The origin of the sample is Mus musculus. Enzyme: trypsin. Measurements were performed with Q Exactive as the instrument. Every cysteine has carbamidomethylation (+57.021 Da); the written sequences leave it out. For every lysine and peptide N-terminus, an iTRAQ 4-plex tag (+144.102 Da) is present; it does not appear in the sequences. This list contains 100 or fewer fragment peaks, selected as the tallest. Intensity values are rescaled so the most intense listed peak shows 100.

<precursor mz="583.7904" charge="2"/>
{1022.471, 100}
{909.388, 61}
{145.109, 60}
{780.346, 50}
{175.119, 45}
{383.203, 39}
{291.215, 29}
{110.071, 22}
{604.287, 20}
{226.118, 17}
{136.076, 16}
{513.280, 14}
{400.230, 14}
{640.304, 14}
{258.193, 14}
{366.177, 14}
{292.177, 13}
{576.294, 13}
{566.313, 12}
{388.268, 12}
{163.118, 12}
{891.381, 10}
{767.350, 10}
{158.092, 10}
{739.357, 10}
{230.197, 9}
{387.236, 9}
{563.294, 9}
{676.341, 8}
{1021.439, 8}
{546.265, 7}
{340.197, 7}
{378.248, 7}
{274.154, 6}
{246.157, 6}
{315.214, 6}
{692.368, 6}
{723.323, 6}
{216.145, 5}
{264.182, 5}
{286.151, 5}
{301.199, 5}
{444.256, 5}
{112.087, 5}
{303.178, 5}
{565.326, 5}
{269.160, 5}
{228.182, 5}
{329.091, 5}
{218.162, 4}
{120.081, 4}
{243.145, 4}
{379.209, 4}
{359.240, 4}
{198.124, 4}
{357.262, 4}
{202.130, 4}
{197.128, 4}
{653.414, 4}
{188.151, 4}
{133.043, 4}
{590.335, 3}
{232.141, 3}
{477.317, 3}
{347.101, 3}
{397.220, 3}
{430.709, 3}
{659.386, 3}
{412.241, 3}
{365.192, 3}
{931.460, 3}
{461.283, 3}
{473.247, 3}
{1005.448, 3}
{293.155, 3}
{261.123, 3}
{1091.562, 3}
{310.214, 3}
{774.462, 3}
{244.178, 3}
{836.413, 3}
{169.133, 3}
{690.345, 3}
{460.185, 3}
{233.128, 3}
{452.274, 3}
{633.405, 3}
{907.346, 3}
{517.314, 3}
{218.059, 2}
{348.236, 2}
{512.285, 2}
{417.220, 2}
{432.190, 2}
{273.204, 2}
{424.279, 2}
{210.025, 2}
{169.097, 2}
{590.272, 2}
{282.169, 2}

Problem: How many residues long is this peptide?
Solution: Its length is 8 residues.

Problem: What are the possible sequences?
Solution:
#1 LEGCYPQR (99%)

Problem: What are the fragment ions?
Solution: 175.119 y1; 303.178 y2; 400.230 y3; 563.294 y4; 723.323 y5; 780.346 y6; 909.388 y7; 258.193 b1; 387.236 b2; 444.256 b3; 604.287 b4; 767.350 b5; 158.092 y1-NH3; 286.151 y2-NH3; 383.203 y3-NH3; 546.265 y4-NH3; 891.381 y7-H2O; 230.197 a1; 359.240 a2; 576.294 a4; 739.357 a5; 329.091 internal EGC-H2O; 347.101 internal EGC; 112.087 Imm-R-NH3; 133.043 Imm-C(cam); 136.076 Imm-Y; 145.109 whole tag

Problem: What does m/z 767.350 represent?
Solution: The ion b5 gives the peak at m/z 767.350; it corresponds to the first 5 residues (LEGCY), charge 1+.

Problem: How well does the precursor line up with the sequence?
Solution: Calculated m/z 583.7909 implies an error of -0.8 ppm.